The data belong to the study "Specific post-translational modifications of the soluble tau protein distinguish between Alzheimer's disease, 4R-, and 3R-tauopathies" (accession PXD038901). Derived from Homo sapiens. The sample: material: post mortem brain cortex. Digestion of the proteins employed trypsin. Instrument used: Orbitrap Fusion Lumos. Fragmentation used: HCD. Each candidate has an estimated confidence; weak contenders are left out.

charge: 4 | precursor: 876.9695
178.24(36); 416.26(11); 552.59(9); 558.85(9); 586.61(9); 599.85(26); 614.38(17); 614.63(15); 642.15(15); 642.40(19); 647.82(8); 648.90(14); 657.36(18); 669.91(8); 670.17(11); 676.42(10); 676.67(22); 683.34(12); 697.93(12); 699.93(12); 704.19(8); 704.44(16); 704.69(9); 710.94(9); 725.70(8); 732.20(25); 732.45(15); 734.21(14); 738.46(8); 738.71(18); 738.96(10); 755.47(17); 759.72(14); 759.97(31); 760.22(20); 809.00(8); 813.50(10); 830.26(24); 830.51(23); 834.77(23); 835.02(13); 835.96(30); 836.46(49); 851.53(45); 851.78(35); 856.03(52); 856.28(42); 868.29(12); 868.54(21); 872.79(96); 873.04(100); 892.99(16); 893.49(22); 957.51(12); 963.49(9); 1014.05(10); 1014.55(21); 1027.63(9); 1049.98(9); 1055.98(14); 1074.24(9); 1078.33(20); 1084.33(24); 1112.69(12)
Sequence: LGDPAEYAHLVQAIIENPFLN(+0.98)GEVIRLDGAIR
Estimated confidence: good
Other possibilities: -
Mods: deamidation on N21 | Monoisotopic mass: 3503.8413 Da | Error: +2.2 ppm | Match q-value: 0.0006 | Source protein: 3-hydroxyacyl-CoA dehydrogenase type-2 (HSD17B10, Q99714) | Protein positions: 227-258 | Protein's organism: Homo sapiens
Annotated peaks: 416.26 [y4], 599.85 [y11²⁺], 657.36 [y12²⁺ +N(+0.98)], 835.96 [y15²⁺ +PFL], 892.99 [y16²⁺ +N], 957.51 [y17²⁺ +E], 1014.05 [y18²⁺ +I], 647.82 [b12²⁺], 683.34 [b13²⁺ +A], 836.46 [y15²⁺ iso1], 893.49 [y16²⁺ iso1], 1014.55 [y18²⁺ iso1]